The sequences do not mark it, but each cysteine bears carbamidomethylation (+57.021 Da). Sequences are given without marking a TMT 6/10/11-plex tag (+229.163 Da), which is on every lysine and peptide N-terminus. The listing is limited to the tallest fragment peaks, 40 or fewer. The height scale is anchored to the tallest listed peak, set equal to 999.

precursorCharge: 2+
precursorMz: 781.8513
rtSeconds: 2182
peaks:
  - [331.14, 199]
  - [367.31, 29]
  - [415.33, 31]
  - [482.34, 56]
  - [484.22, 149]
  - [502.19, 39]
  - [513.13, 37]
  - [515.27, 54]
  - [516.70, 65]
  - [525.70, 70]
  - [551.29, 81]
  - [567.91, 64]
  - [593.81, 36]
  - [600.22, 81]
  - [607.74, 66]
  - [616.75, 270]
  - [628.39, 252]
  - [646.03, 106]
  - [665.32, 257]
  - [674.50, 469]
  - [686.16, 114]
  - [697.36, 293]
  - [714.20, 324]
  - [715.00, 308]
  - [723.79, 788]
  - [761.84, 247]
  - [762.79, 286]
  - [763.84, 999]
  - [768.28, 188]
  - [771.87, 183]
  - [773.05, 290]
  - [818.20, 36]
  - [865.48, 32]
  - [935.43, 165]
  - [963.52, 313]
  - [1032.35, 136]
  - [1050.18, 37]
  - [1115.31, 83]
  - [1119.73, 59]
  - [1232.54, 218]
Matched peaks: 674.50 = b11-H3PO4++; 963.52 = b7+; 697.36 = b5-H3PO4+; 773.05 = precursor-H2O++; 628.39 = b4+; 1232.54 = y11+ or b10-H3PO4+; 331.14 = b1+; 768.28 = y7+; 935.43 = y8+ or a7+; 600.22 = y5+; 515.27 = b3+; 502.19 = y5-H3PO4+; 513.13 = y4+; 865.48 = b7-H3PO4+; 415.33 = y4-H3PO4+
Ranking: {"TPSLS(+79.97)PASS(+79.97)LDV": 0.80, "TPSLS(+79.97)PAS(+79.97)SLDV": 0.20}
From protein: Echinoderm microtubule-associated protein-like 3 (EML3, Q32P44)
Observed mass: 1561.688 Da

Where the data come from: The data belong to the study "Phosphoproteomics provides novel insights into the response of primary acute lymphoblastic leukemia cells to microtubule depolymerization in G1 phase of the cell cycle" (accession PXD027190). The sample was obtained from Homo sapiens. Experimental condition: strain: ALL-5 primary acute lymphoblastic leukemia cells; material: cells (G1 phase, elutriated); health: acute lymphoblastic leukemia; medium: Iscove's Modified Dulbecco's Medium with supplements; extract: phosphopeptide enriched (TiO2 and Fe-NTA). Peptides were produced with trypsin as the protease. Mass spectrometer used: Orbitrap Fusion Lumos. MS2 resolution: low (0.5 m/z tolerance).